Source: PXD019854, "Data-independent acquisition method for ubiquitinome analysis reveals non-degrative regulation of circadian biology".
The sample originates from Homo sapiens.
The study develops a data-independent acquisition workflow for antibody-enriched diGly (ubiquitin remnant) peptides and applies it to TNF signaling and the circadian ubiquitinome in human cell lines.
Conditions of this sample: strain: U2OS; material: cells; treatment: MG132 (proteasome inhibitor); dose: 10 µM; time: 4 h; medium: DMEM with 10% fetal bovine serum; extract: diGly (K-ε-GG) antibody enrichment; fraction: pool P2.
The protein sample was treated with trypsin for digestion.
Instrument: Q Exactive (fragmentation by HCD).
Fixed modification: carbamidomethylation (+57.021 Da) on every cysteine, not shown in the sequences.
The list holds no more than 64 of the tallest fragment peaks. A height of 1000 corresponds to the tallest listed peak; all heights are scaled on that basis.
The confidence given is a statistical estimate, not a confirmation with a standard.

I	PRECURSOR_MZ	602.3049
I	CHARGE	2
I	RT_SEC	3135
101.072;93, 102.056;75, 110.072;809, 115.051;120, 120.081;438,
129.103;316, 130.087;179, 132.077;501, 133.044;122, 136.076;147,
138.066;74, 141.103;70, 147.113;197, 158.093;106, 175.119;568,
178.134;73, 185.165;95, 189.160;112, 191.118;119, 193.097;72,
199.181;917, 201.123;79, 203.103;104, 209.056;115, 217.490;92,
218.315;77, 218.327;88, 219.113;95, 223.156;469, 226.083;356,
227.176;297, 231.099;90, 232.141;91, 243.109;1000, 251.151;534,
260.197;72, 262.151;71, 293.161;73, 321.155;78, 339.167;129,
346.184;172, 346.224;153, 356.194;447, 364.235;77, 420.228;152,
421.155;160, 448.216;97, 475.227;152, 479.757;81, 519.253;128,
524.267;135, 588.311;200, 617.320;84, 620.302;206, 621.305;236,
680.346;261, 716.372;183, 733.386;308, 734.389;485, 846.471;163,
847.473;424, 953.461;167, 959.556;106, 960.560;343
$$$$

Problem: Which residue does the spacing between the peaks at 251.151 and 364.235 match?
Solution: The separation is 113.084, consistent with leucine or isoleucine (L/I) at residue mass 113.084.

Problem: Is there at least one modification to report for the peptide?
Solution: No modification to report.

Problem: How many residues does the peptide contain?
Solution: 9 residues in total.

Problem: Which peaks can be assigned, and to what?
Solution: y1 +K 147.11, y2 +L 260.20, y3 +C 420.23, y5 +PY 680.35, y7 +LC 953.46, b2 +HL 251.15, b3 +L 364.24, b4 +C 524.27, y1-H2O 129.10, y1-NH3 130.09, b3-H2O 346.22, a2 223.16, int(CPY) 421.16, imm. H 110.07, imm. C(cam) 133.04, imm. Y 136.08

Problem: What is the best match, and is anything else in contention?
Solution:
#1 HLLCPYCLK (0.99)
Probable second peptide in the scan: NQLILTASADR, 2+, precursor 601.33. Ions: y1 175.12, b2 243.11, b3 356.19, y4 448.22, y5 519.25, y6 620.30, y7 733.39, y8 846.47, y9 959.56